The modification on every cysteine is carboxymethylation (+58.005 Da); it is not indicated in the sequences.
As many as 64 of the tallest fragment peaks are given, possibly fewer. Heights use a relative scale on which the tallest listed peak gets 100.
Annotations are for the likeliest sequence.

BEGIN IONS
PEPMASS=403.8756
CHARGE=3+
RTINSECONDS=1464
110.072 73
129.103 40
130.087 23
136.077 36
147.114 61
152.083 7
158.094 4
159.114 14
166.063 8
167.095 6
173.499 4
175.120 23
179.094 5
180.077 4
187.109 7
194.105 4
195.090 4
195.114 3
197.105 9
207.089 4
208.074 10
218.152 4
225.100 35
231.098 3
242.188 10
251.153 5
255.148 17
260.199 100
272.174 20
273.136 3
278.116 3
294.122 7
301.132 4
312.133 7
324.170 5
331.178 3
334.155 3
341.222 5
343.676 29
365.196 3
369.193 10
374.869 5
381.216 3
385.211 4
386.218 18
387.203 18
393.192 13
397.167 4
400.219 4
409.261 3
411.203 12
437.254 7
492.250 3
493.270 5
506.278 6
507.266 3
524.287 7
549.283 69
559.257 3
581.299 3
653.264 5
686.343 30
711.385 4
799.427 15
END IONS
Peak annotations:
mz,ion
110.072,immonium H
136.077,immonium Y
158.094,y(1)-NH3
159.114,internal-SV-CO
175.120,y(1)
187.109,internal-SV
197.105,a(2)
207.089,b(2)-H2O
225.100,b(2)
251.153,internal-IH
255.148,y(2)-NH3
272.174,y(2)
273.136,internal-HY-CO
278.116,internal-YN
294.122,b(3)-H2O
301.132,internal-HY
312.133,b(3)
324.170,internal-HSV
331.178,b(6)²⁺
343.676,y(5)²⁺
369.193,y(3)-NH3
374.869,y(9)³⁺
386.218,y(3)
393.192,b(4)-H2O
400.219,y(6)²⁺
411.203,b(4)
437.254,internal-HSVI
493.270,y(8)²⁺
506.278,b(5)-H2O
524.287,b(5)
549.283,y(4)
686.343,y(5)
799.427,y(6)
Top candidate: SHSVIHYNPR
Confidence: near certain, 99%
Molecular formula: C53H80N18O15
Precursor error: -0.1 ppm
Cleavages seen: 9 of 9
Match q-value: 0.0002
Measured neutral mass: 1208.605 Da

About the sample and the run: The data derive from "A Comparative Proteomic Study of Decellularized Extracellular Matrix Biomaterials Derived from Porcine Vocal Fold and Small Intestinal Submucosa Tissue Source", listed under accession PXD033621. The specimen is from Sus scrofa. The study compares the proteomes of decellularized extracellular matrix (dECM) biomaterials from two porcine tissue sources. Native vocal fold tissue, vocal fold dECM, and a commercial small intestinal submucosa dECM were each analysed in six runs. Conditions of this sample: material: small intestinal submucosa; treatment: decellularized (commercial). Digestion enzyme: trypsin. Spectra from Orbitrap Fusion.